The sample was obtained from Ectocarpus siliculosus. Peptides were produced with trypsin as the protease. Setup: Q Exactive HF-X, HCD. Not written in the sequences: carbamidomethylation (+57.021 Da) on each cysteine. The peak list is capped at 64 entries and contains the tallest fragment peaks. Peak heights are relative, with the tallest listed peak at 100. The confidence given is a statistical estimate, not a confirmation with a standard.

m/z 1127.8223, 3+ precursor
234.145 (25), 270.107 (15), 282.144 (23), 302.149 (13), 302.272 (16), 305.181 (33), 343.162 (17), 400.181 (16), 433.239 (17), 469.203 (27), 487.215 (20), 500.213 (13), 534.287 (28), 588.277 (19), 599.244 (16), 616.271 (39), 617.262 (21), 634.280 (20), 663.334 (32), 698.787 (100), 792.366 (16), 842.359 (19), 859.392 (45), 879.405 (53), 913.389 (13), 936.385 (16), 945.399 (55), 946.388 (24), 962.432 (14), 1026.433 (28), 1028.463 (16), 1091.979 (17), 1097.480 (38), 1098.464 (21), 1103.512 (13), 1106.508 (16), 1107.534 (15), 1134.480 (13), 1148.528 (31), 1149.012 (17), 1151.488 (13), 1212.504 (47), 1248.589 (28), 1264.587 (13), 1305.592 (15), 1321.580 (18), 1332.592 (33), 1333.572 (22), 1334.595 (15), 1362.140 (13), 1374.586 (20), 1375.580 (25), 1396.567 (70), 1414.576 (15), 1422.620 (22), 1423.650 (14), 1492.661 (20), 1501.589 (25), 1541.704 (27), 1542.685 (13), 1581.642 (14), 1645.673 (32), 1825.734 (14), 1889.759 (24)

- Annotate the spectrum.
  [(234.15, "y2"), (305.18, "y3"), (433.24, "y4"), (534.29, "y5"), (663.33, "y6"), (792.37, "y7"), (879.41, "y8"), (1026.43, "y9"), (1097.48, "y10"), (1212.50, "y11"), (1414.58, "y12"), (1501.59, "y13"), (1645.67, "y15"), (1889.76, "y17"), (945.40, "y17++"), (1374.59, "y26++"), (343.16, "b3"), (400.18, "b4"), (487.22, "b5"), (634.28, "b6"), (1151.49, "b11"), (1264.59, "b12"), (1321.58, "b13"), (1492.66, "b15"), (1396.57, "y12-H2O"), (698.79, "y12-H2O++"), (913.39, "y17-CH4SO++"), (936.39, "y17-H2O++"), (469.20, "b5-H2O"), (616.27, "b6-H2O"), (617.26, "b6-NH3"), (1134.48, "b11-NH3"), (270.11, "internal PGD"), (302.15, "internal FPG")]

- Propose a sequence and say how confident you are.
  1) NVEGSFPGDFTLGGNPFGSSW(+15.99)DAM(+15.99)SEETQASK [0.90]

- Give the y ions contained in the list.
  y2, y3, y4, y5, y6, y7, y8, y9, y10, y11, y12, y13, y15, y17 and y26.

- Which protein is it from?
  Light harvesting complex protein (LHCP48, D8LNK6), residues 145 to 176; it is shared, with other genes numbering 14.